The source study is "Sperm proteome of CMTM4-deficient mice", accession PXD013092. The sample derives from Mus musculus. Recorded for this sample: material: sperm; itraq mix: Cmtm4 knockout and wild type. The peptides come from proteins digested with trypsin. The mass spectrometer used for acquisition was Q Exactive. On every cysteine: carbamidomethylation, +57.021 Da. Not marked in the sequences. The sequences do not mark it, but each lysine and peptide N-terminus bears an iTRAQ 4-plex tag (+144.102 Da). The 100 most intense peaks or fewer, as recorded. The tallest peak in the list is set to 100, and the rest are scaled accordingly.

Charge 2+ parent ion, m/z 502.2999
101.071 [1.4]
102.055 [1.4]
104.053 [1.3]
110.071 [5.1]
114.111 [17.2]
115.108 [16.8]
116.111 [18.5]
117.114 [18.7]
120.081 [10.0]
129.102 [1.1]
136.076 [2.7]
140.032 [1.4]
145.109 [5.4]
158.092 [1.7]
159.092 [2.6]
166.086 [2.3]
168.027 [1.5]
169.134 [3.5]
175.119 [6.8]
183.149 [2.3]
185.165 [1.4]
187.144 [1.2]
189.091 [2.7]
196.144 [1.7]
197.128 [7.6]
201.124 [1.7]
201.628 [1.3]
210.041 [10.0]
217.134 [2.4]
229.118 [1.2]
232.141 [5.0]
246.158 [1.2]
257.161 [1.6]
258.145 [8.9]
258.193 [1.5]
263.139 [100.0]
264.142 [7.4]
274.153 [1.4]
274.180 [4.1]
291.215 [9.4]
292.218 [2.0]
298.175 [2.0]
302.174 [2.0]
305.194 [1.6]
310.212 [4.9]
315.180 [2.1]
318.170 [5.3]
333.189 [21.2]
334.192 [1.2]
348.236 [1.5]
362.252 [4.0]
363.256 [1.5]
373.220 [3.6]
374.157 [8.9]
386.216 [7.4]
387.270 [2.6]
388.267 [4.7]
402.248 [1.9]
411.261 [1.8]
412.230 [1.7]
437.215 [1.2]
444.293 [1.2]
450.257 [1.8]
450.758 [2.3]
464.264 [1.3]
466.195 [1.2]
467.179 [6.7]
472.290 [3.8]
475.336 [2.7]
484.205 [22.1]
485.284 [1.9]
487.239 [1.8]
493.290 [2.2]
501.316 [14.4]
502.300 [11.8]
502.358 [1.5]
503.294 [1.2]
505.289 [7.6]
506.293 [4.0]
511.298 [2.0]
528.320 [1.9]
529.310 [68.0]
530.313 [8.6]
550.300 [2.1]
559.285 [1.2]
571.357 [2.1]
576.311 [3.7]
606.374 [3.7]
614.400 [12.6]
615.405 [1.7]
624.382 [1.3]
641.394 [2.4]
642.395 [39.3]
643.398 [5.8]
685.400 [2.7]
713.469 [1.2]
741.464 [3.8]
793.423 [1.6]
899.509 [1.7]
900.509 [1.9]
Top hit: STPVLVPF
Probability: 99%
Chemical formula: C46[13C]3H78N9[15N]O12; Monoisotopic mass: 1002.5872 Da; Precursor error: -1.9 ppm; Bond coverage: 6 of 7; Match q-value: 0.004; Protein: Receptor accessory protein 6 (Reep6, D3YTR1); Taxon: Mus musculus; Cleavage: one end was not made by the enzyme; Residues the ladder does not order: P3-V4
Peak annotations: [(114.11, "tag reporter"), (115.11, "tag reporter"), (116.11, "tag reporter"), (117.11, "tag reporter"), (120.08, "F immonium"), (145.11, "cleaved tag"), (166.09, "y1"), (169.13, "internal PV-CO"), (197.13, "internal PV"), (232.14, "b1"), (263.14, "y2"), (264.14, "y2 iso1"), (298.18, "internal TPV"), (305.19, "a2"), (310.21, "internal PVL"), (315.18, "b2-H2O"), (333.19, "b2"), (334.19, "b2 iso1"), (402.25, "a3"), (411.26, "internal TPVL"), (412.23, "b3-H2O"), (501.32, "a4"), (502.30, "precursor++"), (511.30, "b4-H2O"), (529.31, "b4"), (530.31, "b4 iso1"), (614.40, "a5"), (615.41, "a5 iso1"), (624.38, "b5-H2O"), (642.40, "b5"), (643.40, "b5 iso1"), (713.47, "a6"), (741.46, "b6")]